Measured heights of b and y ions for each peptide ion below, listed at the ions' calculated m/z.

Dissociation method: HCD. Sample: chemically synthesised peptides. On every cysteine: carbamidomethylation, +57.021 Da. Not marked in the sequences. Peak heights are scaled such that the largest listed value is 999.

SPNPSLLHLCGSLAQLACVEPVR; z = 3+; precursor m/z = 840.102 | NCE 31
175.119, 175 <y1>; 185.092, 448 <b2>; 299.135, 165 <b3>
371.240, 584 <y3>; 415.713, 21 <y7²⁺>; 483.220, 14 <b5>
500.283, 260 <y4>; 596.304, 60 <b6>; 599.351, 91 <y5>
632.311, 84 <b12²⁺>; 688.853, 52 <b13²⁺>; 709.388, 65 <b7>
724.372, 217 <b14²⁺>; 759.382, 539 <y6>; 780.387, 16 <y14²⁺>
788.401, 95 <b15²⁺>; 830.419, 999 <y7>; 846.447, 117 <b8>
905.459, 78 <y16²⁺>; 943.503, 262 <y8>; 959.531, 83 <b9>
962.001, 37 <y17²⁺>; 1071.562, 442 <y9>; 1074.532, 21 <b20²⁺>
1110.585, 85 <y20²⁺>; 1119.562, 36 <b10>; 1142.599, 181 <y10>
1255.683, 83 <y11>; 1342.715, 8 <y12>; 1399.736, 79 <y13>
1447.736, 14 <b14>; 1559.767, 9 <y14>

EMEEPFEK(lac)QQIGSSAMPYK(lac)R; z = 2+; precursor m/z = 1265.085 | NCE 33
175.119, 325 <y1>; 375.235, 84 <y2>; 390.133, 106 <b3>
635.351, 999 <y4>; 766.392, 153 <y5>; 837.429, 137 <y6>
924.461, 114 <y7>; 1011.493, 163 <y8>; 1068.514, 943 <y9>
1181.598, 358 <y10>; 1309.657, 321 <y11>; 1437.715, 279 <y12>
1637.832, 255 <y13>

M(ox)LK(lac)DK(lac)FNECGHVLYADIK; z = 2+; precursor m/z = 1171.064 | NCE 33
147.113, 473 <y1>; 260.197, 999 <y2>; 261.127, 201 <b2>
375.224, 455 <y3>; 446.261, 496 <y4>; 461.243, 949 <b3>
576.270, 247 <b4>; 609.324, 498 <y5>; 722.408, 597 <y6>
776.386, 195 <b5>; 821.477, 249 <y7>; 958.536, 190 <y8>
1015.557, 205 <y9>